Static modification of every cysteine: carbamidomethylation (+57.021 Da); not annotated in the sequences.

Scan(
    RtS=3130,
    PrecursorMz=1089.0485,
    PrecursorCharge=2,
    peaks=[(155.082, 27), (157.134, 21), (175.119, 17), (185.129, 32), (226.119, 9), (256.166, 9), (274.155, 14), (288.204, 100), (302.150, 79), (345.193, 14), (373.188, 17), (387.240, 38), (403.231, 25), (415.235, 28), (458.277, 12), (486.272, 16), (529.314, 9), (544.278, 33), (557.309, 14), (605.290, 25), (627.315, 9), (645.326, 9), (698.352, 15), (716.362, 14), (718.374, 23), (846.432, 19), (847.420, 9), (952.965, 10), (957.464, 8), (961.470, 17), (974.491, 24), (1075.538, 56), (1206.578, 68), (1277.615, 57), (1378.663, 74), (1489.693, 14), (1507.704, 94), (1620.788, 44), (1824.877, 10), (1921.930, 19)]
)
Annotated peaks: 155.08 internal PG, 157.13 a2, 175.12 y1, 185.13 b2, 226.12 internal APG, 256.17 b3, 288.20 y2, 302.15 internal PGF, 373.19 internal APGF, 403.23 y3, 415.24 internal PGFI, 529.31 a6, 544.28 internal PGFIE, 557.31 b6, 605.29 y5, 645.33 internal PGFIET, 718.37 y6, 846.43 y7, 952.97 y17-NH3++, 957.46 y8-NH3, 961.47 y17++, 974.49 y8, 1075.54 y9, 1206.58 y10, 1277.62 y11, 1378.66 y12, 1489.69 y13-H2O, 1507.70 y13, 1620.79 y14, 1824.88 y16, 1921.93 y17
Match: AIAPGFIETAMTQQLSDDIR 99%
Modified residues: none | Formula: C94H153N25O32S | Monoisotopic mass: 2176.0834 Da | Precursor error: -0.4 ppm | Matched intensity: 88% | Cleavages seen: 16 of 19 | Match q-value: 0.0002 | Source protein: 3-oxoacyl-[acyl-carrier-protein] reductase (fabG, A0A0H5BA35) | Order not shown by the fragments: A1-I2, G5-F6, S16-D17

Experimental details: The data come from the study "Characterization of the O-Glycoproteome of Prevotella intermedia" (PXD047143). The analysed material came from Prevotella intermedia ATCC 25611 = DSM 20706. Sample conditions: strain: ATCC 25611. The digest was prepared with trypsin. Which instrument and fragmentation? Orbitrap Fusion Lumos and HCD.